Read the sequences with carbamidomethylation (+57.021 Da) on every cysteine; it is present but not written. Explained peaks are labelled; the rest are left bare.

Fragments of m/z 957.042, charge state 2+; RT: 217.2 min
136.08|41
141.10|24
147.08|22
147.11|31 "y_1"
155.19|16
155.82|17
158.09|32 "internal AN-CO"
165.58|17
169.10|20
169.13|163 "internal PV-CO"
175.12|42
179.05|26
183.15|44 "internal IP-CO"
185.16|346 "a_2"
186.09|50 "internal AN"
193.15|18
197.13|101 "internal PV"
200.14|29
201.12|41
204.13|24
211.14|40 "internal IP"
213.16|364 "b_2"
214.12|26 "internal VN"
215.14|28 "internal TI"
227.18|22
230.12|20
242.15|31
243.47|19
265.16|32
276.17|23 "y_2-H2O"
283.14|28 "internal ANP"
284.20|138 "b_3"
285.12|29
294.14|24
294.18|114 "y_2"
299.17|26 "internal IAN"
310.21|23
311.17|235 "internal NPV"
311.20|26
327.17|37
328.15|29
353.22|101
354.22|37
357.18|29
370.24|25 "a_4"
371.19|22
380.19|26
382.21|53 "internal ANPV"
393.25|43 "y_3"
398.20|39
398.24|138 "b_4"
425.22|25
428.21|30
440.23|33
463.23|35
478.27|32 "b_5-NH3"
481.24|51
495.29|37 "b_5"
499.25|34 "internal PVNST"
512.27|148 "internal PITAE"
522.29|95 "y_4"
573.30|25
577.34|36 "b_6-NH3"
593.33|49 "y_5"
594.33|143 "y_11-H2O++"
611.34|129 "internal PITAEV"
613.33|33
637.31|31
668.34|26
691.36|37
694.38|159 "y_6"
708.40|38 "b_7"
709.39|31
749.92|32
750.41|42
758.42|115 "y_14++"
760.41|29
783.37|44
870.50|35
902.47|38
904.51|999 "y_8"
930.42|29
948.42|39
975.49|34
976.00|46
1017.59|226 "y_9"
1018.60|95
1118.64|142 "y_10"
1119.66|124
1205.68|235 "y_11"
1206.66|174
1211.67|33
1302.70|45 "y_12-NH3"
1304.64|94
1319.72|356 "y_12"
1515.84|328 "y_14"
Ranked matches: {"VIANPVNSTIPITAEVFK": "99%"}
Formula: C88H145N21O26
Intensity explained: 72%
Protein match: Malate dehydrogenase, mitochondrial (MDH2, P40926)
Residues: 139-156
Protein's organism: Homo sapiens
Neutral mass: 1912.069 Da
Order taken from the database: V1-I2, P11-I12

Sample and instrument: The sample was taken from Homo sapiens. Nuclear extracts incubated with immobilised DNA baits; on-bead digestion, direct dimethyl labeling (forward/reverse swap) or label-free; nuclear proteomes by FASP with SAX fractionation and UPS2 spike-in; Q Exactive LC-MS/MS. Sample details: material: peripheral blood mononuclear cell nuclear extract; treatment: none (nuclear proteome); extract: nuclear extract, FASP digest; method: label-free, UPS2 spike-in. Precursors were fragmented using HCD.